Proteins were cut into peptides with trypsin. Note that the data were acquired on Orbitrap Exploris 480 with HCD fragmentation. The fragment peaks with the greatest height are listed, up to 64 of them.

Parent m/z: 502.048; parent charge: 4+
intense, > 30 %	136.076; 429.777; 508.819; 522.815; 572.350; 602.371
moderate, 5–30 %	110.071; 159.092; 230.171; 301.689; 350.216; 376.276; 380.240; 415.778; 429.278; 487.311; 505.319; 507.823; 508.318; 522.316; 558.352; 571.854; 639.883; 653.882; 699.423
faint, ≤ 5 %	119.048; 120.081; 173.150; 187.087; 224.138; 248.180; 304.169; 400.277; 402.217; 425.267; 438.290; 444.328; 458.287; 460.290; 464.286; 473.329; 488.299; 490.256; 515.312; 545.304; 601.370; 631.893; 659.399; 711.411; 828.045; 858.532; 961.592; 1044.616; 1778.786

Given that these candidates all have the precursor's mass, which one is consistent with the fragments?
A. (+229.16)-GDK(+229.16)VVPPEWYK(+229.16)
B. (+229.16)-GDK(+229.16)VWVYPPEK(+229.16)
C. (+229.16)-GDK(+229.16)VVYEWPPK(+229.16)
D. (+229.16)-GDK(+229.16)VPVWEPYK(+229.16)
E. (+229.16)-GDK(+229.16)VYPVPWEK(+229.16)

It's B: (+229.16)-GDK(+229.16)VWVYPPEK(+229.16).

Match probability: 99%
Annotation: y1+ 376.28; y2+ 505.32; y3+ 602.37; y3++ 301.69; y4+ 699.42; y4++ 350.22; b2+ 402.22; b3++ 380.24; b4++ 429.78; b5+ 1044.62; b5++ 522.82; b6++ 572.35; b7++ 653.88; y2-H2O+ 487.31; Y immonium 136.08; W immonium 159.09; tag ion 230.17